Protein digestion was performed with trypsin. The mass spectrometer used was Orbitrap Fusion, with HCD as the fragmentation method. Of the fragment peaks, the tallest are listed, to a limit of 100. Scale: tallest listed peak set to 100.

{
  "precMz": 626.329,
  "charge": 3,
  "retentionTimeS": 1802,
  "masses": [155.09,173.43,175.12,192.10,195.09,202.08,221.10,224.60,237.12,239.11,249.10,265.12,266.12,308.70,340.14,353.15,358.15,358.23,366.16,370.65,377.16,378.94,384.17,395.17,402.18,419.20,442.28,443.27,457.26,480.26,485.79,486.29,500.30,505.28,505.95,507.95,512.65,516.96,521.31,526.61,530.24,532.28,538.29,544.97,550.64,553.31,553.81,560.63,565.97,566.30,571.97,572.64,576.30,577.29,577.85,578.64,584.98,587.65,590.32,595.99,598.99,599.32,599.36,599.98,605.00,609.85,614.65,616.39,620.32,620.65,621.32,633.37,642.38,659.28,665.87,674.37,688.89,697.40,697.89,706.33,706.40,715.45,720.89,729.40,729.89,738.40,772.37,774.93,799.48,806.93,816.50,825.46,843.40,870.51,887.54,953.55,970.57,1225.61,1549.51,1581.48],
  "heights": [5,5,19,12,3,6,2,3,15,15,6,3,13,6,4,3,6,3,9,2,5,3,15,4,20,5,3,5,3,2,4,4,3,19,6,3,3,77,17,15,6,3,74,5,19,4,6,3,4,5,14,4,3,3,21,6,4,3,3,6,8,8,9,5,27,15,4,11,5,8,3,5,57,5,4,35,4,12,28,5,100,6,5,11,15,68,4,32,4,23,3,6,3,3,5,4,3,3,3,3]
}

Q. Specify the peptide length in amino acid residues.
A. The peptide has 16 residues.

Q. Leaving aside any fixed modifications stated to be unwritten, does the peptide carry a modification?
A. Reportable modification: yes; oxidation on M8.

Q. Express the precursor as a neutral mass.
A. Subtract 1.00728 from the m/z and multiply the result by 3: 1875.965 Da.

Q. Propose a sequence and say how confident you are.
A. YTHQEIAM(+15.99)ATVTALRR
Certainty: firm, 99%
Alternatives: none

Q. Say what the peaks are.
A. y(1) 175.12; a(2) 237.12; b(2) 265.12; y(5)^2+ 308.70; y(6)^2+ 358.23; internal-HQE-H2O 377.16; b(3)-H2O 384.17; internal-HQE 395.17; b(3) 402.18; internal-TALR 442.28; y(10)-CH4SO^2+ 521.31; b(4) 530.24; y(14)^3+ 538.29; y(10)^2+ 553.31; y(10)^2+ M+1 553.81; y(15)^3+ 571.97; y(11)-CH4SO^2+ 577.85; y(5)-NH3 599.36; precursor-CH4SO^3+ 605.00; y(11)^2+ 609.85; y(5) 616.39; precursor-H2O^3+ 620.32; precursor-NH3^3+ 620.65; y(12)-CH4SO^2+ 642.38; b(5) 659.28; y(12)^2+ 674.37; y(13)-CH4SO^2+ 706.40; y(6) 715.45; y(13)-H2O^2+ 729.40; y(13)-NH3^2+ 729.89; y(13)^2+ 738.40; b(6) 772.37; y(14)-CH4SO^2+ 774.93; y(7)-NH3 799.48; y(14)^2+ 806.93; y(7) 816.50; b(7) 843.40; y(8)-NH3 870.51; y(8) 887.54; y(9)-CH4SO 970.57